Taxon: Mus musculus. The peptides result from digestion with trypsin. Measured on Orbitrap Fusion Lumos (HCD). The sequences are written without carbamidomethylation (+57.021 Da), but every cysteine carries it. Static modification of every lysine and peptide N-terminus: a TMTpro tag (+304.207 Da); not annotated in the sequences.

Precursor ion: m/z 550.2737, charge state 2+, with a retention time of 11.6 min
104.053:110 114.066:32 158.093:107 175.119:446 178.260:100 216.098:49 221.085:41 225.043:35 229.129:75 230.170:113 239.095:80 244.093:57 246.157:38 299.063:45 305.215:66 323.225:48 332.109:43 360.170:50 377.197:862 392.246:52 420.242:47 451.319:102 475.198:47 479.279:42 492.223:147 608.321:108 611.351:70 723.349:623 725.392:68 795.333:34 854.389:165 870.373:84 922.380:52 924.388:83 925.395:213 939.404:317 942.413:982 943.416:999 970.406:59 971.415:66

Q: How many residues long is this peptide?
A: Number of residues: 7.

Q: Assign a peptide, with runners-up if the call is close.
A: SSEDMAR - secure

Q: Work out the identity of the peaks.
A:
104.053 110 imm(M)
114.066 32 ?
158.093 107 y1-NH3
175.119 446 y1
178.260 100 ?
216.098 49 ?
221.085 41 ?
225.043 35 ?
229.129 75 y2-NH3
230.170 113 ?
239.095 80 ?
244.093 57 ?
246.157 38 y2
299.063 45 ?
305.215 66 cleaved tag
323.225 48 ?
332.109 43 int SED
360.170 50 y3-NH3
377.197 862 y3
392.246 52 b1
420.242 47 ?
451.319 102 ?
475.198 47 y4-NH3
479.279 42 b2
492.223 147 y4
608.321 108 b3
611.351 70 ?
723.349 623 b4
725.392 68 ?
795.333 34 ?
854.389 165 b5
870.373 84 ?
922.380 52 ?
924.388 83 ?
925.395 213 ?
939.404 317 ?
942.413 982 ?
943.416 999 ?
970.406 59 ?
971.415 66 ?